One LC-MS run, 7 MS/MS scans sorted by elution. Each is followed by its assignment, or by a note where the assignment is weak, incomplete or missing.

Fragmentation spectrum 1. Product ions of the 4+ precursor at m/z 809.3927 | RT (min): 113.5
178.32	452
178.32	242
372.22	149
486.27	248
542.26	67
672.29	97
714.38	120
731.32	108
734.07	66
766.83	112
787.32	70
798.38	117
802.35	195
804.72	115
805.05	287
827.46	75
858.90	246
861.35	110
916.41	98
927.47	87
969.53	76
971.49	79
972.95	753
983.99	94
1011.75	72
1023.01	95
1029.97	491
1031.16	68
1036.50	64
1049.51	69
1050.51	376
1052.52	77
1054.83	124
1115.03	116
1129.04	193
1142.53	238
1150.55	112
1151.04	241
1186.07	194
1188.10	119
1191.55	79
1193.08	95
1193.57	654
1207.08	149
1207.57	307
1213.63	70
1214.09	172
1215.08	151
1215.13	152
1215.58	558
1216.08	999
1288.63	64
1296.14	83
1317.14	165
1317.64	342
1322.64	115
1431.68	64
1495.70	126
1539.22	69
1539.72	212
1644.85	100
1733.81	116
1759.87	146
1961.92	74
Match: GAQVEC[Carbamidomethyl]FAPDVAQLHVINHLTGEEMPESR
Est. probability: 0.90
Error: +5.7 ppm
Labelled peaks:
178.32	452	n/a
178.32	242	n/a
372.22	149	n/a
486.27	248	n/a
542.26	67	n/a
672.29	97	n/a
714.38	120	n/a
731.32	108	n/a
734.07	66	n/a
766.83	112	n/a
787.32	70	n/a
798.38	117	z14++
802.35	195	n/a
804.72	115	n/a
805.05	287	n/a
827.46	75	n/a
858.90	246	n/a
861.35	110	z7
916.41	98	n/a
927.47	87	n/a
969.53	76	n/a
971.49	79	n/a
972.95	753	n/a
983.99	94	c18++
1011.75	72	n/a
1023.01	95	z18++
1029.97	491	n/a
1031.16	68	n/a
1036.50	64	n/a
1049.51	69	n/a
1050.51	376	n/a
1052.52	77	c19++
1054.83	124	n/a
1115.03	116	n/a
1129.04	193	n/a
1142.53	238	n/a
1150.55	112	n/a
1151.04	241	n/a
1186.07	194	n/a
1188.10	119	c22++
1191.55	79	c11
1193.08	95	n/a
1193.57	654	n/a
1207.08	149	n/a
1207.57	307	n/a
1213.63	70	n/a
1214.09	172	z22++
1215.08	151	n/a
1215.13	152	n/a
1215.58	558	n/a
1216.08	999	n/a
1288.63	64	n/a
1296.14	83	n/a
1317.14	165	c24++
1317.64	342	c24++ M+1
1322.64	115	n/a
1431.68	64	n/a
1495.70	126	c27++
1539.22	69	c28++
1539.72	212	c28++ M+1
1644.85	100	n/a
1733.81	116	n/a
1759.87	146	n/a
1961.92	74	n/a

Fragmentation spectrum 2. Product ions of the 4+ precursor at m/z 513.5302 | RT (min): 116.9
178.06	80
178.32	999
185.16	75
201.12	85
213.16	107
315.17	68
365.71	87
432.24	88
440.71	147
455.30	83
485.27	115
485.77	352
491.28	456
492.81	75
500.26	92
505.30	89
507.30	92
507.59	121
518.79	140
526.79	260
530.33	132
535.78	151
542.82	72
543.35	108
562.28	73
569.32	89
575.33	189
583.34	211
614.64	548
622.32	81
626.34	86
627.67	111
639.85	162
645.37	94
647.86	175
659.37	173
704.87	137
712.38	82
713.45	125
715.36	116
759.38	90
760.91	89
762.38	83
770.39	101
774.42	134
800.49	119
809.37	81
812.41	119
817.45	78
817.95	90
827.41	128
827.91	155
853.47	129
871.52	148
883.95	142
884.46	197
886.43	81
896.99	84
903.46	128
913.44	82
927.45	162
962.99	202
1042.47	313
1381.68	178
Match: GIC[Carbamidomethyl]ALLEELAPQRPAGVEK
Est. probability: 0.99
Error: +1.7 ppm
Labelled peaks:
178.06	80	n/a
178.32	999	n/a
185.16	75	n/a
201.12	85	n/a
213.16	107	n/a
315.17	68	n/a
365.71	87	n/a
432.24	88	y4
440.71	147	n/a
455.30	83	n/a
485.27	115	y5-H2O
485.77	352	n/a
491.28	456	y9++
492.81	75	n/a
500.26	92	n/a
505.30	89	n/a
507.30	92	n/a
507.59	121	n/a
518.79	140	z10++
526.79	260	y10++
530.33	132	n/a
535.78	151	n/a
542.82	72	n/a
543.35	108	n/a
562.28	73	n/a
569.32	89	n/a
575.33	189	z11++
583.34	211	y11++
614.64	548	n/a
622.32	81	z17+++
626.34	86	n/a
627.67	111	y17+++
639.85	162	z12++
645.37	94	c6
647.86	175	y12++
659.37	173	n/a
704.87	137	n/a
712.38	82	y13++
713.45	125	n/a
715.36	116	n/a
759.38	90	n/a
760.91	89	z14++
762.38	83	n/a
770.39	101	n/a
774.42	134	c7
800.49	119	n/a
809.37	81	n/a
812.41	119	n/a
817.45	78	z15++
817.95	90	z15++ M+1
827.41	128	n/a
827.91	155	n/a
853.47	129	n/a
871.52	148	n/a
883.95	142	n/a
884.46	197	n/a
886.43	81	b8
896.99	84	c17++
903.46	128	c8
913.44	82	n/a
927.45	162	n/a
962.99	202	n/a
1042.47	313	n/a
1381.68	178	n/a

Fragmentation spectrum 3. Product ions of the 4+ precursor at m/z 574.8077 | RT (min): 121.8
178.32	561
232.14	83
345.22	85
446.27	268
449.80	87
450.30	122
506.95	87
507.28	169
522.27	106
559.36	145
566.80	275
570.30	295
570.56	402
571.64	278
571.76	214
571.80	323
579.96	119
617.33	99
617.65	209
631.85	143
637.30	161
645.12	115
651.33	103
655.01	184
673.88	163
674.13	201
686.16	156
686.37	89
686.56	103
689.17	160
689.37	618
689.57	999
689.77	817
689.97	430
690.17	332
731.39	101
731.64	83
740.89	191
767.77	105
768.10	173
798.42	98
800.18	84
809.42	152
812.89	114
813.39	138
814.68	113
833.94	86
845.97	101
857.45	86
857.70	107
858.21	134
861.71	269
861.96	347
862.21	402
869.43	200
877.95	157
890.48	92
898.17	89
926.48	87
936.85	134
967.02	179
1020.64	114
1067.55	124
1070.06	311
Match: FAEGWLKDHPGDASLLLTLGR
Est. probability: 0.90
Error: +0.2 ppm
Labelled peaks:
178.32	561	n/a
232.14	83	y2
345.22	85	y3
446.27	268	y4
449.80	87	n/a
450.30	122	n/a
506.95	87	n/a
507.28	169	n/a
522.27	106	n/a
559.36	145	y5
566.80	275	n/a
570.30	295	parent-H2O++++
570.56	402	parent-NH3++++
571.64	278	n/a
571.76	214	n/a
571.80	323	n/a
579.96	119	b16+++
617.33	99	n/a
617.65	209	b17+++
631.85	143	n/a
637.30	161	n/a
645.12	115	n/a
651.33	103	b18+++
655.01	184	n/a
673.88	163	n/a
674.13	201	n/a
686.16	156	n/a
686.37	89	n/a
686.56	103	n/a
689.17	160	n/a
689.37	618	n/a
689.57	999	n/a
689.77	817	n/a
689.97	430	n/a
690.17	332	n/a
731.39	101	n/a
731.64	83	n/a
740.89	191	n/a
767.77	105	n/a
768.10	173	n/a
798.42	98	n/a
800.18	84	n/a
809.42	152	n/a
812.89	114	b15++
813.39	138	b15++ M+1
814.68	113	n/a
833.94	86	n/a
845.97	101	n/a
857.45	86	n/a
857.70	107	n/a
858.21	134	n/a
861.71	269	n/a
861.96	347	n/a
862.21	402	n/a
869.43	200	b16++
877.95	157	c16++
890.48	92	n/a
898.17	89	n/a
926.48	87	n/a
936.85	134	n/a
967.02	179	z18++
1020.64	114	n/a
1067.55	124	n/a
1070.06	311	c20++

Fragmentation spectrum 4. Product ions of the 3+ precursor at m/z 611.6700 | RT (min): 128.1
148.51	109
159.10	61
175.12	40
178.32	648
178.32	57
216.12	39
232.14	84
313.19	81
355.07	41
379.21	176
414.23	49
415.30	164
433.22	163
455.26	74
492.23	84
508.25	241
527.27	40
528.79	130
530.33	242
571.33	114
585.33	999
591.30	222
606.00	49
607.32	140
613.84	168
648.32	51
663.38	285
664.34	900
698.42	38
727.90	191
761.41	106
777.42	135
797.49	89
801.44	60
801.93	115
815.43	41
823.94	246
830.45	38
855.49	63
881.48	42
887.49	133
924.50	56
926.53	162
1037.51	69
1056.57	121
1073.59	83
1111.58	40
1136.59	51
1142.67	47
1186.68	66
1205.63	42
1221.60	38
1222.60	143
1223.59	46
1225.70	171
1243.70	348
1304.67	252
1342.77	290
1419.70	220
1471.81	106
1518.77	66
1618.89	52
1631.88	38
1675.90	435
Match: GLKVDAPVEFLGVEFGR
Est. probability: 0.99
Error: +2.7 ppm
Labelled peaks:
148.51	109	n/a
159.10	61	z1
175.12	40	y1
178.32	648	n/a
178.32	57	n/a
216.12	39	z2
232.14	84	y2
313.19	81	n/a
355.07	41	n/a
379.21	176	y3
414.23	49	int(KVDA)
415.30	164	c4
433.22	163	n/a
455.26	74	b9++
492.23	84	z4
508.25	241	y4
527.27	40	y9++
528.79	130	b10++
530.33	242	c5
571.33	114	n/a
585.33	999	b11++
591.30	222	z5
606.00	49	n/a
607.32	140	y5
613.84	168	b12++
648.32	51	z6
663.38	285	b13++
664.34	900	y6
698.42	38	c7
727.90	191	b14++
761.41	106	z7
777.42	135	y7
797.49	89	c8
801.44	60	b15++
801.93	115	b15++ M+1
815.43	41	n/a
823.94	246	z15++
830.45	38	n/a
855.49	63	n/a
881.48	42	n/a
887.49	133	n/a
924.50	56	y8
926.53	162	c9
1037.51	69	z9
1056.57	121	b10
1073.59	83	c10
1111.58	40	n/a
1136.59	51	z10
1142.67	47	n/a
1186.68	66	c11
1205.63	42	n/a
1221.60	38	n/a
1222.60	143	n/a
1223.59	46	n/a
1225.70	171	n/a
1243.70	348	c12
1304.67	252	z12
1342.77	290	c13
1419.70	220	z13
1471.81	106	c14
1518.77	66	z14
1618.89	52	c15
1631.88	38	n/a
1675.90	435	c16

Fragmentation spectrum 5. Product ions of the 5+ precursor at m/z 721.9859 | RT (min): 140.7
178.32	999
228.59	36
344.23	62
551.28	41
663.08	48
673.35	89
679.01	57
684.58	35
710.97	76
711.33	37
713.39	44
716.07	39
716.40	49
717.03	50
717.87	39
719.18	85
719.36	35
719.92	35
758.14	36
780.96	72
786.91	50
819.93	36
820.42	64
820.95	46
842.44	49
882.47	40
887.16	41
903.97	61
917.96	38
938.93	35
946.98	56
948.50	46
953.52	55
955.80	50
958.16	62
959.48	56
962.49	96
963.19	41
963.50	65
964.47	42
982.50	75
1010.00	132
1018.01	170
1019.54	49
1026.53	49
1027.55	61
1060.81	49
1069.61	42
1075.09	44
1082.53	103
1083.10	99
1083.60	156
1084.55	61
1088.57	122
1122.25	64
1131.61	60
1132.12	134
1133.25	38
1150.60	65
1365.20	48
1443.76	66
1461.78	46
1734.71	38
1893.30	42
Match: NLVWIGHAAGIKDVLTAEENLSWLSALHHPASR
Est. probability: 0.90
Error: +0.8 ppm
Labelled peaks:
178.32	999	n/a
228.59	36	n/a
344.23	62	c3
551.28	41	z5
663.08	48	n/a
673.35	89	z12++
679.01	57	n/a
684.58	35	n/a
710.97	76	n/a
711.33	37	n/a
713.39	44	n/a
716.07	39	n/a
716.40	49	n/a
717.03	50	n/a
717.87	39	n/a
719.18	85	n/a
719.36	35	n/a
719.92	35	n/a
758.14	36	n/a
780.96	72	n/a
786.91	50	z14++
819.93	36	n/a
820.42	64	n/a
820.95	46	n/a
842.44	49	n/a
882.47	40	n/a
887.16	41	n/a
903.97	61	n/a
917.96	38	n/a
938.93	35	n/a
946.98	56	n/a
948.50	46	n/a
953.52	55	c18++
955.80	50	n/a
958.16	62	n/a
959.48	56	z9
962.49	96	n/a
963.19	41	n/a
963.50	65	n/a
964.47	42	n/a
982.50	75	n/a
1010.00	132	y18++
1018.01	170	n/a
1019.54	49	b10
1026.53	49	z29+++
1027.55	61	n/a
1060.81	49	n/a
1069.61	42	n/a
1075.09	44	c20++
1082.53	103	n/a
1083.10	99	n/a
1083.60	156	n/a
1084.55	61	n/a
1088.57	122	z30+++
1122.25	64	n/a
1131.61	60	c21++
1132.12	134	c21++ M+1
1133.25	38	n/a
1150.60	65	n/a
1365.20	48	n/a
1443.76	66	n/a
1461.78	46	n/a
1734.71	38	n/a
1893.30	42	n/a

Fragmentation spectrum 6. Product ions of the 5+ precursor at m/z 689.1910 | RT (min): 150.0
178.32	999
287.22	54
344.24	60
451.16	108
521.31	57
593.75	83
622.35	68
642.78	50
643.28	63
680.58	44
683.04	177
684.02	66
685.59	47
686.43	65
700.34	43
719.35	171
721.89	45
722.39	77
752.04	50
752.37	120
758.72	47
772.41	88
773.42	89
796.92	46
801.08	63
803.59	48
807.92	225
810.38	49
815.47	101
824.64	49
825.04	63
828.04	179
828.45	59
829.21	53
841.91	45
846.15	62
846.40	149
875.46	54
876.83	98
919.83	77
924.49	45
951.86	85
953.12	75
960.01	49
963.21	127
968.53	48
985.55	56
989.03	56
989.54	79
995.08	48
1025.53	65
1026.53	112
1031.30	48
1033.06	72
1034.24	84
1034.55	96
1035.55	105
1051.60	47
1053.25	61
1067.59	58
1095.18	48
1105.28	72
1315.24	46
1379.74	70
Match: LRGDVKEEPLTEAHILALVDAWPPALLPHLK
Est. probability: 0.40
Alternatives: LRGDVKEEPLTEAHLLALVDAWPPALLPHLK, probability 0.15; something unlisted, probability 0.45
Mass alone cannot separate the I and L versions.
Labelled peaks, assuming the first:
178.32	999	n/a
287.22	54	c2
344.24	60	c3
451.16	108	n/a
521.31	57	n/a
593.75	83	n/a
622.35	68	n/a
642.78	50	n/a
643.28	63	n/a
680.58	44	n/a
683.04	177	n/a
684.02	66	n/a
685.59	47	parent-H2O^5
686.43	65	c6
700.34	43	n/a
719.35	171	n/a
721.89	45	n/a
722.39	77	n/a
752.04	50	n/a
752.37	120	n/a
758.72	47	n/a
772.41	88	n/a
773.42	89	n/a
796.92	46	c14++
801.08	63	n/a
803.59	48	n/a
807.92	225	n/a
810.38	49	n/a
815.47	101	c7
824.64	49	n/a
825.04	63	n/a
828.04	179	n/a
828.45	59	n/a
829.21	53	n/a
841.91	45	n/a
846.15	62	n/a
846.40	149	n/a
875.46	54	n/a
876.83	98	z24+++
919.83	77	z25+++
924.49	45	n/a
951.86	85	n/a
953.12	75	n/a
960.01	49	n/a
963.21	127	n/a
968.53	48	n/a
985.55	56	n/a
989.03	56	n/a
989.54	79	n/a
995.08	48	n/a
1025.53	65	n/a
1026.53	112	n/a
1031.30	48	n/a
1033.06	72	n/a
1034.24	84	n/a
1034.55	96	n/a
1035.55	105	n/a
1051.60	47	c19++
1053.25	61	n/a
1067.59	58	n/a
1095.18	48	n/a
1105.28	72	n/a
1315.24	46	n/a
1379.74	70	n/a

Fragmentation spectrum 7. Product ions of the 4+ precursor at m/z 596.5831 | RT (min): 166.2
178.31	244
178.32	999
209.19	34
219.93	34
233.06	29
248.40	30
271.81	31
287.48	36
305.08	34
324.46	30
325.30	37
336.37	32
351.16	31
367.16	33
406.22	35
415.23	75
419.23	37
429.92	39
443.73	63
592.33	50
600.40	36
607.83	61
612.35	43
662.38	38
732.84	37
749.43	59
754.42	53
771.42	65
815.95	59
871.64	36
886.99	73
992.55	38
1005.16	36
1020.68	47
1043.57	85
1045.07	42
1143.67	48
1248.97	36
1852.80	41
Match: SALQAASSIGGLILTTEAAIAEAPK
Est. probability: 0.60
Alternatives: something unlisted, probability 0.40
Labelled peaks:
178.31	244	n/a
178.32	999	n/a
209.19	34	n/a
219.93	34	n/a
233.06	29	n/a
248.40	30	n/a
271.81	31	n/a
287.48	36	n/a
305.08	34	n/a
324.46	30	n/a
325.30	37	n/a
336.37	32	n/a
351.16	31	n/a
367.16	33	n/a
406.22	35	n/a
415.23	75	n/a
419.23	37	n/a
429.92	39	n/a
443.73	63	n/a
592.33	50	n/a
600.40	36	n/a
607.83	61	y12++
612.35	43	z6
662.38	38	n/a
732.84	37	n/a
749.43	59	y15++
754.42	53	z8
771.42	65	n/a
815.95	59	n/a
871.64	36	n/a
886.99	73	n/a
992.55	38	y21++
1005.16	36	n/a
1020.68	47	n/a
1043.57	85	n/a
1045.07	42	n/a
1143.67	48	n/a
1248.97	36	n/a
1852.80	41	n/a

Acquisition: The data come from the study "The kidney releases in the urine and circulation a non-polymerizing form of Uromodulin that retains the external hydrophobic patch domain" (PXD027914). The sample: organism: Homo sapiens; method: Orbitrap Fusion Lumos, trypsin digest, EThcD. Enzyme used for proteolysis: trypsin. Dissociation method: EThcD.